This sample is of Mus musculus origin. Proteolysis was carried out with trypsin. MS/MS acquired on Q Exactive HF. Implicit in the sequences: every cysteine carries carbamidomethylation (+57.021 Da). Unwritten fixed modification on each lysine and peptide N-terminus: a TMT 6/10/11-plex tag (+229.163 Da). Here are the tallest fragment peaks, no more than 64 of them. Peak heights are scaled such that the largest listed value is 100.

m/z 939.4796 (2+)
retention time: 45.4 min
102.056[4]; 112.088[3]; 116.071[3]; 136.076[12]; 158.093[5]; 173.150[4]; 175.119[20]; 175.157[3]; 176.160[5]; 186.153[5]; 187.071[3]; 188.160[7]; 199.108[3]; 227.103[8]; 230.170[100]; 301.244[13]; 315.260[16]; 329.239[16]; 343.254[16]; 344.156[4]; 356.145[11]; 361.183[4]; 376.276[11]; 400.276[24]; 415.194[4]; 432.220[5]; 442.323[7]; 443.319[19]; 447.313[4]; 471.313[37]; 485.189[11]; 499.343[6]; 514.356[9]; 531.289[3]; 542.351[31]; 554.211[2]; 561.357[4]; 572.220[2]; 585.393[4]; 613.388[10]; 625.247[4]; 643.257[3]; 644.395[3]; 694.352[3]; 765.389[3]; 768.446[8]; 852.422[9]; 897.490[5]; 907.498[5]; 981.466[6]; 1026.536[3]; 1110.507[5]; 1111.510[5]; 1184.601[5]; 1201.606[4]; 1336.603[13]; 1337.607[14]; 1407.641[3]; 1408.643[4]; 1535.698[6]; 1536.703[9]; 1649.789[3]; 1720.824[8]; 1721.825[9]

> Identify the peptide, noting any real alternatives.
LGAAPEEESAYVAGER (confidence 99%)

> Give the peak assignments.
y1: 175.119
y3: 361.183
y4: 432.220
y5: 531.289
y6: 694.352
y7: 765.389
y8: 852.422
y9: 981.466
y10: 1110.507
y12: 1336.603
y13: 1407.641
y15: 1535.698
b1: 343.254
b2: 400.276
b3: 471.313
b4: 542.351
b6: 768.446
b7: 897.490
b8: 1026.536
b10: 1184.601
y1-NH3: 158.093
y3-NH3: 344.156
y4-NH3: 415.194
a1: 315.260
a3: 443.319
a4: 514.356
int GE: 187.071
int PE-CO: 199.108
int PE: 227.103
int PEE: 356.145
int PEEE: 485.189
int PEEES: 572.220
int PEEESA: 643.257
imm(E): 102.056
imm(R-NH3): 112.088
imm(Y): 136.076
tag ion: 230.170
y10+i: 1111.510
y12+i: 1337.607
y13+i: 1408.643
y15+i: 1536.703

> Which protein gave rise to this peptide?
NSFL1 cofactor p47 (Nsfl1c, Q9CZ44), residues 157 to 172.